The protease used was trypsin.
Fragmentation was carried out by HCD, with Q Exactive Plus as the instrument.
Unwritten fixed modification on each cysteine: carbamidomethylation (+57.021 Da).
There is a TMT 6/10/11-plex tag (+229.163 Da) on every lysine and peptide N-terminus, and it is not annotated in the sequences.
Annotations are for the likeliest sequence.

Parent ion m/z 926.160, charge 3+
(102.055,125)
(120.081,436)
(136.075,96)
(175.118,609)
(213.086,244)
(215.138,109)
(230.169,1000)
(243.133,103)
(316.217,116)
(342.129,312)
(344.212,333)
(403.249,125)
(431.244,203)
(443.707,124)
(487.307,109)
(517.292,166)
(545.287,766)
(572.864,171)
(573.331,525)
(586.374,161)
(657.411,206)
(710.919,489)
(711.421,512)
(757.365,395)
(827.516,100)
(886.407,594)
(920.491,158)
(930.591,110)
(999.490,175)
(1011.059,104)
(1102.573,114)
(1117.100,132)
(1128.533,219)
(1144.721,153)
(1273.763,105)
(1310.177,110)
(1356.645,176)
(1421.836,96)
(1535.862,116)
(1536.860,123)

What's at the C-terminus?
Arginine, symbol R.

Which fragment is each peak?
m/z 175.12: y1 +R
m/z 573.33: y5
m/z 930.59: y6 +K
m/z 1144.72: y8 +TL
m/z 572.86: y8(2+)
m/z 1273.76: y9 +E
m/z 710.92: y10(2+) +F
m/z 1535.86: y11 +D
m/z 344.21: b1 +N
m/z 431.24: b2 +S
m/z 545.29: b3 +N
m/z 757.37: b5 +PD
m/z 886.41: b6 +E
m/z 999.49: b7 +I
m/z 1128.53: b8 +E
m/z 1356.65: b10 +ID
m/z 1102.57: b15(2+)
m/z 316.22: a1
m/z 403.25: a2
m/z 517.29: a3
m/z 920.49: parent-NH3(3+)
m/z 213.09: int(PD)
m/z 215.14: int(TL)
m/z 243.13: int(EI)
m/z 342.13: int(PDE)
m/z 102.06: imm(E)
m/z 120.08: imm(F)
m/z 230.17: whole tag
m/z 711.42: y10(2+)+i
m/z 1536.86: y11+i

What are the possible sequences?
- NSNPDEIEIDFETLKPSTLR [very high, 99%]

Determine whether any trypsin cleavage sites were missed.
None were missed.